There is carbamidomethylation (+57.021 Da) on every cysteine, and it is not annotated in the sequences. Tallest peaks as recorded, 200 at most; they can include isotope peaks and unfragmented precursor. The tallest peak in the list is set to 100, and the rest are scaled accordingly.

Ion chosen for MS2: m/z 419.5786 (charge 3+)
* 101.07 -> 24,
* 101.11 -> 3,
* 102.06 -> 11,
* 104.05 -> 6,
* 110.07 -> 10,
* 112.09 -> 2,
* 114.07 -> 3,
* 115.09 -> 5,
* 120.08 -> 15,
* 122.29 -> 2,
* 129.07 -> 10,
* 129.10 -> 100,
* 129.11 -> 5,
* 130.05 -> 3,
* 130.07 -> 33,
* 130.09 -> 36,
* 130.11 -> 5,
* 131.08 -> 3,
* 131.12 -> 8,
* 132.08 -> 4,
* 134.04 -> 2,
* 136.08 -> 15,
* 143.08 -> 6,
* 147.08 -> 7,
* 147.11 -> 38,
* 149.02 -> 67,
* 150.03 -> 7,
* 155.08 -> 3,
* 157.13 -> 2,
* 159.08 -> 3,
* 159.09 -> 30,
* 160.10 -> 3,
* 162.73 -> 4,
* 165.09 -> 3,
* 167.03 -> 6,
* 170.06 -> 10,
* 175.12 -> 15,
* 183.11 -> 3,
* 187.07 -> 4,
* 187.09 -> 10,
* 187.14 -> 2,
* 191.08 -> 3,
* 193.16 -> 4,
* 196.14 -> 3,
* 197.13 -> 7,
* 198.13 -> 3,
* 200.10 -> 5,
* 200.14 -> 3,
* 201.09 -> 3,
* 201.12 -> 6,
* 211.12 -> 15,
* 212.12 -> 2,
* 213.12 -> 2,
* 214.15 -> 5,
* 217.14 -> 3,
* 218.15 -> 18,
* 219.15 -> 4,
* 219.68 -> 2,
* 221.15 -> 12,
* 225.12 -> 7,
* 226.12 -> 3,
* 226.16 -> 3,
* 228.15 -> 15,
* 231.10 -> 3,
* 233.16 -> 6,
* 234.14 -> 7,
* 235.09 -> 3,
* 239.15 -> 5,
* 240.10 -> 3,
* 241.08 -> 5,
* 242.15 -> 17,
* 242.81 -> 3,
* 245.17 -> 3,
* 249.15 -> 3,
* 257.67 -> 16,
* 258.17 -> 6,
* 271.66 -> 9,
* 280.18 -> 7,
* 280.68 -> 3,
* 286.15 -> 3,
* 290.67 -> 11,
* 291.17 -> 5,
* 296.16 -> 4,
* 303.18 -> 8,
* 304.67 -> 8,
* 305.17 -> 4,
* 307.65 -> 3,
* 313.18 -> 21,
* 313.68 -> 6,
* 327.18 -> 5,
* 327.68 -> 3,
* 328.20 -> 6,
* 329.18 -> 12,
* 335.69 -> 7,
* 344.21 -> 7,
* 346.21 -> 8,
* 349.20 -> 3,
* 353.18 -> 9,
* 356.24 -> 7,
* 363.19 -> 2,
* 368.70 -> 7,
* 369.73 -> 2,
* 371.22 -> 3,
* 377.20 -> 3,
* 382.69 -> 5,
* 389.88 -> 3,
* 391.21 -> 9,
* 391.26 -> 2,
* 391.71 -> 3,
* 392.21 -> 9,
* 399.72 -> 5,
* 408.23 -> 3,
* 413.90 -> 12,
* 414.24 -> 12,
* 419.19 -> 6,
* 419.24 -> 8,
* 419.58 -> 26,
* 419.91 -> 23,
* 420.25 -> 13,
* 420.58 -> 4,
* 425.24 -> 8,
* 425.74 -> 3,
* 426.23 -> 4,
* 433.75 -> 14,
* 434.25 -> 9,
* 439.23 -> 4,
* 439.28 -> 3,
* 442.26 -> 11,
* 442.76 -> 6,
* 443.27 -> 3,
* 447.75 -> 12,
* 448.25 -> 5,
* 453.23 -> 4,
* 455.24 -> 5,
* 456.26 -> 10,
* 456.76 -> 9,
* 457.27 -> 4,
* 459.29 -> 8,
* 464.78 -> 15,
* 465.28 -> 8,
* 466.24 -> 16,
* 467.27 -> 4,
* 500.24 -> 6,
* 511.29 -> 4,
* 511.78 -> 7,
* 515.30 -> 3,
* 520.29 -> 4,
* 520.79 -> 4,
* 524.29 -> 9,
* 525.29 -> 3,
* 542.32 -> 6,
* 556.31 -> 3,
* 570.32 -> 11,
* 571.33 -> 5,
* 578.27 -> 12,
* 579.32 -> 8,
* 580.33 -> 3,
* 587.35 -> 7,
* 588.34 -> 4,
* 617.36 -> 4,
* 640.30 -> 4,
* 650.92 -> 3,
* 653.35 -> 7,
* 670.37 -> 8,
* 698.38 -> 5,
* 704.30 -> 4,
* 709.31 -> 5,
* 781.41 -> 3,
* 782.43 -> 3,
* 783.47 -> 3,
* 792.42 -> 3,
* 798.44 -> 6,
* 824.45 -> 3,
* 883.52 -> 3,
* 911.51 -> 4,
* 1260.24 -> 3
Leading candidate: ARKWQQLQAK
ID confidence: very high
Modifications: none
Formula: C56H93N19O14
Calculated mass: 1255.7149 Da
Precursor mass error: -0.8 ppm
Backbone bonds with an ion: 8 of 9
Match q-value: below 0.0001
From protein: Pre-mRNA-processing-splicing factor 8 (PRPF8, Q6P2Q9)
Residues: 34-43
Organism: Homo sapiens
Order not fixed by the main ion series: A1-R2
Marked peaks:
101.07 imm Q
101.11 imm K
112.09 imm R-NH3
129.10 y1-H2O
129.11 imm R
130.09 y1-NH3
147.11 y1
159.09 imm W
160.10 imm W M+1
200.14 y2-H2O
201.12 y2-NH3
211.12 b2-NH3
212.12 b2-NH3 M+1
218.15 y2
219.15 y2 M+1
228.15 b2
271.66 b4²⁺
327.18 b5-NH3²⁺
328.20 y3-H2O
329.18 y3-NH3
335.69 b5²⁺
346.21 y3
356.24 b3
391.21 b6-NH3²⁺
391.71 b6-NH3²⁺ M+1
399.72 b6²⁺
413.90 precursor-NH3³⁺
414.24 precursor-NH3³⁺ M+1
419.58 precursor³⁺
419.91 precursor³⁺ M+1
420.25 precursor³⁺ M+2
442.26 y4-NH3
443.27 y4-NH3 M+1
447.75 b7-NH3²⁺
448.25 b7-NH3²⁺ M+1
456.26 b7²⁺
456.76 b7²⁺ M+1
457.27 b7²⁺ M+2
459.29 y4
511.29 b8-H2O²⁺
511.78 b8-NH3²⁺
520.29 b8²⁺
525.29 b4-NH3
542.32 b4
570.32 y5-NH3
587.35 y5
653.35 b5-NH3
670.37 b5
698.38 y6-NH3
781.41 b6-NH3
798.44 b6
883.52 a7
911.51 b7

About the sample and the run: The biological source of the sample is Homo sapiens. Sample conditions: treatment: untreated. The proteins were cleaved with trypsin. Tandem mass spectra were obtained on Orbitrap Exploris 240 by means of HCD fragmentation.